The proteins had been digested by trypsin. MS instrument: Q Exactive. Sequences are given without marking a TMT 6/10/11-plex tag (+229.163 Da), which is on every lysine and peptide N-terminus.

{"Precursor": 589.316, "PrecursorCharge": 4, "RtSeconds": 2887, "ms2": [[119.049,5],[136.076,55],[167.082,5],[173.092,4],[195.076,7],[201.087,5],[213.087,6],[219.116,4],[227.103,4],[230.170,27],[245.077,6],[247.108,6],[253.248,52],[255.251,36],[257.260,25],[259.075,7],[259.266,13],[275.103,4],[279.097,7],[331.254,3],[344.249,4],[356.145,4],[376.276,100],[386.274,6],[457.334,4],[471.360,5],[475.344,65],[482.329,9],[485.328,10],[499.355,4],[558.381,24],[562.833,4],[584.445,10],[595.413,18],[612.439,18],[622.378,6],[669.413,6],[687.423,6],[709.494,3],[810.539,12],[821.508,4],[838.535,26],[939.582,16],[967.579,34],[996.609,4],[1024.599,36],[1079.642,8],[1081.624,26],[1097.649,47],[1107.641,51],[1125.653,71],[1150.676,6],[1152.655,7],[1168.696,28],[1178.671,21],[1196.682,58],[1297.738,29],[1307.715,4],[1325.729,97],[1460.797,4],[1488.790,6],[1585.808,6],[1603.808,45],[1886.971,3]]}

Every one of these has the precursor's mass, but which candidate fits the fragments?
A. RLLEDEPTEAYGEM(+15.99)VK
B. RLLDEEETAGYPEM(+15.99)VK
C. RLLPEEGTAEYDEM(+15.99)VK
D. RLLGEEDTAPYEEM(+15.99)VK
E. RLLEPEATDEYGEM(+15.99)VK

Best fit: C
Count of matched b and y ions: 7 for A, 7 for B, 15 for C, 7 for D and 9 for E.

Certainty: 0.99
What each peak is: imm(Y) = 136.08, internal TA = 173.09, internal AE = 201.09, internal PE = 227.10, whole tag = 230.17, internal DE = 245.08, internal YD = 279.10, internal PEE = 356.15, y1 = 376.28, b1 = 386.27, y2-H2O = 457.33, a2 = 471.36, y2 = 475.34, b2-NH3 = 482.33, b2 = 499.36, y3-CH4SO = 558.38, a3 = 584.45, b3-NH3 = 595.41, b3 = 612.44, y3 = 622.38, y4-CH4SO = 687.42, b4 = 709.49, a5 = 810.54, b5-NH3 = 821.51, b5 = 838.54, a6 = 939.58, b6 = 967.58, a7 = 996.61, b7 = 1024.60, a8 = 1097.65, b8-H2O = 1107.64, b8 = 1125.65, a9 = 1168.70, b9-H2O = 1178.67, b9 = 1196.68, a10 = 1297.74, b10-H2O = 1307.72, b10 = 1325.73, a11 = 1460.80, b11 = 1488.79, b12-H2O = 1585.81, b12 = 1603.81